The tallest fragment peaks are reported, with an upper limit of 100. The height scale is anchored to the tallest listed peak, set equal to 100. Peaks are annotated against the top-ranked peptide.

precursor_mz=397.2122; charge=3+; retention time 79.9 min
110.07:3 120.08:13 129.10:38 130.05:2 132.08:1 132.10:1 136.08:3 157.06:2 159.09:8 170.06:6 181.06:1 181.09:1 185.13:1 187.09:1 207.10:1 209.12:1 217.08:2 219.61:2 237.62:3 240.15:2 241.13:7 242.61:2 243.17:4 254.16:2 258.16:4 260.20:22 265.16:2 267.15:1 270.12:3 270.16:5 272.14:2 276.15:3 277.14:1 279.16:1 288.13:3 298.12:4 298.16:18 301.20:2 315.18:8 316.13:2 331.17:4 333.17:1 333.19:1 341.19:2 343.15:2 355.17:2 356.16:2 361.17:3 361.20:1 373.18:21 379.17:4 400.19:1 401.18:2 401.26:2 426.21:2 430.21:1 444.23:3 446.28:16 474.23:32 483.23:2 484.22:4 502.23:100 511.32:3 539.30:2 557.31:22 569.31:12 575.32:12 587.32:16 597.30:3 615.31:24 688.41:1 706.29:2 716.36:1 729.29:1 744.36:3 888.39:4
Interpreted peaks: 132.10 y1, 260.20 y2, 446.28 y3, 575.32 y4, 258.16 b2, 373.18 b3, 502.23 b4, 615.31 b5, 744.36 b6, 243.17 y2-NH3, 557.31 y4-H2O, 279.16 y4-H2O(2+), 240.15 b2-H2O, 241.13 b2-NH3, 355.17 b3-H2O, 356.16 b3-NH3, 484.22 b4-H2O, 242.61 b4-H2O(2+), 597.30 b5-H2O, 474.23 a4, 587.32 a5, 716.36 a6, 272.14 int(RD), 288.13 int(EW-CO), 298.12 int(EW-H2O), 315.18 int(WK), 316.13 int(EW), 401.18 int(RDE), 426.21 int(EWK-H2O), 444.23 int(EWK), 159.09 immonium W
Call: TRDELEWKL
Probability: 99%
Formula: C53H84N14O17
Calculated mass: 1188.6139 Da
Precursor error: +0.7 ppm
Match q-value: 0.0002
Protein match: Phosducin-like protein 3 (PDCL3, Q9H2J4)
Protein positions: 190-198
Neutral mass: 1188.615 Da
Order not shown by the fragments: T1-R2

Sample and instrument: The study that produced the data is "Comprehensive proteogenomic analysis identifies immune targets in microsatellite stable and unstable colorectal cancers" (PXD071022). Organism(s): Homo sapiens. Sample details: material: primary tumor tissue (colon); clinical group: colorectal adenocarcinoma; extract: HLA class I peptides (W6/32 immunoprecipitation). Was there a digestion step? No, the peptides were measured without protease treatment. The mass spectrometer used for acquisition was Orbitrap Ascend.